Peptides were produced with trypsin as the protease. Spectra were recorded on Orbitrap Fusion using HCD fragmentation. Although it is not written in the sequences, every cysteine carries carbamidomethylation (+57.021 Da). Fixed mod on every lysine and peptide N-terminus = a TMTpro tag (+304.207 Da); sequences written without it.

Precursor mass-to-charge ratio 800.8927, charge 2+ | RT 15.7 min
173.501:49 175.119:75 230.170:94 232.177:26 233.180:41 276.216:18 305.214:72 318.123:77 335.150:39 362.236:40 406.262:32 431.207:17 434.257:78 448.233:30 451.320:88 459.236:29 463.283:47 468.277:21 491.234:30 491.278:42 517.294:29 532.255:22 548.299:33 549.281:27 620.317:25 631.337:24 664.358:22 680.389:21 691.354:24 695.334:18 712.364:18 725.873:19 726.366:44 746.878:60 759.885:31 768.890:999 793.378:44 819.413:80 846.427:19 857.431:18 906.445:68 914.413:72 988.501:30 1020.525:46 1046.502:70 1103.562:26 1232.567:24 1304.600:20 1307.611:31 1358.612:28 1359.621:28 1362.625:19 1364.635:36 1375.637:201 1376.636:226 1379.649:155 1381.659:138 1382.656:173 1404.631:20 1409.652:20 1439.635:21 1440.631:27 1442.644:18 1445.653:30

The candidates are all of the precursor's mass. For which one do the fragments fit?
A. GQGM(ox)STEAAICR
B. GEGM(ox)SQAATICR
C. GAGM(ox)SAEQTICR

B; GEGM(ox)SQAATICR.

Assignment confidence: 99%
Labelled peaks: precursor-CH4SO++ 768.890; y7 819.413; y2-NH3 318.123; y1 175.119; tag ion 305.214; y10-CH4SO 1046.502; y8 906.445; a2 463.283; b2 491.278; b1 362.236; y2 335.150; b3 548.299; b8-CH4SO 988.501; y3 448.233; y4 549.281; y5 620.317; y6 691.354; b4-CH4SO 631.337; y4-NH3 532.255; b6-CH4SO 846.427; b4 695.334; y3-NH3 431.207